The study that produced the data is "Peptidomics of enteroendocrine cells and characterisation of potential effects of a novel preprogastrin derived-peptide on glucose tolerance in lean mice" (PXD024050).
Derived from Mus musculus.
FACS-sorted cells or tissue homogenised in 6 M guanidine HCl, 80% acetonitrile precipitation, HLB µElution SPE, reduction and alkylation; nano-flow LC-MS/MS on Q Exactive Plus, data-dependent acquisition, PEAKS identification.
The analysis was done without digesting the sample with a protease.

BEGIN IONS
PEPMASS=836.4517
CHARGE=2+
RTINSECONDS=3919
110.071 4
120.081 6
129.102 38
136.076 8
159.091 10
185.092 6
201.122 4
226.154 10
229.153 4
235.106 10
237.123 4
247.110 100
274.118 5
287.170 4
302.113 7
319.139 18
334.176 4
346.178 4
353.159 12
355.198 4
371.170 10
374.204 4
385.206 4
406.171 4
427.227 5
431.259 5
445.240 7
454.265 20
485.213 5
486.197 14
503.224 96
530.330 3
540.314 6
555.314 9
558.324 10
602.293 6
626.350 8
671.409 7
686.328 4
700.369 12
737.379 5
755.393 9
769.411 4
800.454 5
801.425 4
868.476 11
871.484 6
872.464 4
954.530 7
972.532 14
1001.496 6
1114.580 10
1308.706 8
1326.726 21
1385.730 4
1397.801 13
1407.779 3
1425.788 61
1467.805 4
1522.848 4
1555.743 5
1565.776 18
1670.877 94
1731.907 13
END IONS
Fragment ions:
247.110	y2
346.178	y3
700.369	y6
801.425	y7
872.464	y8
1001.496	y9
1114.580	y10
1385.730	y13
287.170	b3
374.204	b4
445.240	b5
558.324	b6
671.409	b7
800.454	b8
871.484	b9
972.532	b10
1326.726	b13
1425.788	b14
1522.848	b15
427.227	b5-H2O
540.314	b6-H2O
954.530	b10-H2O
1308.706	b13-H2O
1407.779	b14-H2O
530.330	a6
1397.801	a14
355.198	int. PKE
454.265	int. PKEV
Putative peptide: ASKSAILEATPKEVPM
Certainty: 99%
PTMs: none; Chemical formula: C73H126N18O24S; Theoretical neutral mass: 1670.8913 Da; Precursor error: -1.5 ppm; Share of listed intensity explained: 43%; Backbone bonds with an ion: 11 of 15; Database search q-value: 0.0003; From protein: Ribosome-binding protein 1 (Rrbp1, Q99PL5); Protein's organism: Mus musculus; Neutral mass: 1670.889 Da